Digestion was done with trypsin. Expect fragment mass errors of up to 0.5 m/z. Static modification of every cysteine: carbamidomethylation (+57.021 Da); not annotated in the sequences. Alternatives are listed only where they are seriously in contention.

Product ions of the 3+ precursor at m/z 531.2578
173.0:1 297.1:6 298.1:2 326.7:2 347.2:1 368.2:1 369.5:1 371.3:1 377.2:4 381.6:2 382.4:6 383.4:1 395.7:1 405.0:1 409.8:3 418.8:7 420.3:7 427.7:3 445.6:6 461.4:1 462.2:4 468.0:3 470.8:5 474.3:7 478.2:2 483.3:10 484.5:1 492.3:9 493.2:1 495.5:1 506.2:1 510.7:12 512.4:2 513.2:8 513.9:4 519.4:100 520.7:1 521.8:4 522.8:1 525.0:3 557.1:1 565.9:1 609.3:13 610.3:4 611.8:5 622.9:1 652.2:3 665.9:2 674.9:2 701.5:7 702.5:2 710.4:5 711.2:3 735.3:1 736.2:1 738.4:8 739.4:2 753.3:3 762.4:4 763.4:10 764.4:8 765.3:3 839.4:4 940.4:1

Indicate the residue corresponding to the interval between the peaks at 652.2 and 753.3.
The difference is 101.1, which corresponds to threonine (T), residue mass 101.0.

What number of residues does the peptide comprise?
Residue count: 15.

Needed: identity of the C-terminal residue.
Residue: lysine (K).

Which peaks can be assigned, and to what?
462.2 = y4, 609.3 = y5 +F, 738.4 = y6 +E, 839.4 = y7 +T, 420.3 = y7++, 470.8 = y8++ +T, 710.4 = y13++, 652.2 = b7, 326.7 = b7++, 753.3 = b8 +T, 377.2 = b8++, 427.7 = b9++ +T, 492.3 = b10++ +E, 483.3 = b10-H2O++, 610.3 = y5 isotope, 739.4 = y6 isotope

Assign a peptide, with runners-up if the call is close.
GDASHLATTEFDVTK, probability 0.99

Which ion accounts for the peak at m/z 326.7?
The identity of the m/z 326.7 peak is b7++: the first 7 residues (GDASHLA), charge 2+.

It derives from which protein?
Uncharacterized protein (CHLRE_10g417700v5, A8ID84), residues 289 to 303 (other genes whose proteins hold it: 1).

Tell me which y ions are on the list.
y4, y5, y6, y7, y8 and y13.

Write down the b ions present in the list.
b7, b8, b9 and b10.